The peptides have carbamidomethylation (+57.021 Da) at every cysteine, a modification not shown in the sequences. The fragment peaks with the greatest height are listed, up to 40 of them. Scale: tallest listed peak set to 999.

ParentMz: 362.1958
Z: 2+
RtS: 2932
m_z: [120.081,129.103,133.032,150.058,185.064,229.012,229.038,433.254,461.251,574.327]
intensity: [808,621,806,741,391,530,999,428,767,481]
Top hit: KAGGFLM
Match confidence: probable
Mods: none | Chemical formula: C33H54N8O8S | Theoretical neutral mass: 722.3785 Da | Share of listed intensity explained: 49% | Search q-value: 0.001 | Stretches of unproven order: K1-F5
Interpreted peaks:
- y1 +M, 150.058
- b5, 461.251
- b6 +L, 574.327
- a5, 433.254
- imm. F, 120.081

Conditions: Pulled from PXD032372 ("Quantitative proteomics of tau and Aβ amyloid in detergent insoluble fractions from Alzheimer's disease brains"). Organism(s): Homo sapiens. Sample conditions: material: frontal cortex; clinical group: Alzheimer's disease. The protease used was Lys-N. Spectra were recorded on Orbitrap Eclipse using HCD fragmentation.